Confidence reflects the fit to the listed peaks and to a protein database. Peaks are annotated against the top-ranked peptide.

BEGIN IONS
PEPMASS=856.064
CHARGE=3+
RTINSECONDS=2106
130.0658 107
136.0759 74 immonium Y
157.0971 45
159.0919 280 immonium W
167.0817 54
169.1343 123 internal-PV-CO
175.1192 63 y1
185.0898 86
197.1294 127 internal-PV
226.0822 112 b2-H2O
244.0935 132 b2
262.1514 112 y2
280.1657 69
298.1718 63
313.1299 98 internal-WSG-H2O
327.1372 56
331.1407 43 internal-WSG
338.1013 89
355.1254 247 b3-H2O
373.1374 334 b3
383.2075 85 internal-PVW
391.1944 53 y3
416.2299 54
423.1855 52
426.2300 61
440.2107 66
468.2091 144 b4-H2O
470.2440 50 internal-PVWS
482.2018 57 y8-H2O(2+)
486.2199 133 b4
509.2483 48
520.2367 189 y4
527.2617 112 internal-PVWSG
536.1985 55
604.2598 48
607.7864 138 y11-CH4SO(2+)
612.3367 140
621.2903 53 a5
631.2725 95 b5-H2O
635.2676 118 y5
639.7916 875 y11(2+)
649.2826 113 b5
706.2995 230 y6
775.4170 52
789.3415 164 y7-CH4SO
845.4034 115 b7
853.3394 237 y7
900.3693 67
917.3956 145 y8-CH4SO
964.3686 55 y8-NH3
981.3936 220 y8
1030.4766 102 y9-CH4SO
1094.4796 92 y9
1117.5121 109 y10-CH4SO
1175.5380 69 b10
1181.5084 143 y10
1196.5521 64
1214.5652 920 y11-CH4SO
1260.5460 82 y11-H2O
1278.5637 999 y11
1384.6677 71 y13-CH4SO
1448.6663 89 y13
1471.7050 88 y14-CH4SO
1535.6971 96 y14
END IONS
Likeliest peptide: ENEIYPVWSGLPSLQM(ox)ADEESR
Reliability: near certain, 99%
Modified residues: oxidation on M16; Chemical formula: C111H168N28O40S; Calculated mass: 2565.1693 Da; Neutral mass: 2565.170 Da

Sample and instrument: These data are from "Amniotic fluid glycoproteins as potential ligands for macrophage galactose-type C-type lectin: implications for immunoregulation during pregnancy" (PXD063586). Organism of origin: Homo sapiens. The sample: material: amniotic fluid. Protease for the digest: trypsin. Source instrument: Orbitrap Exploris 480.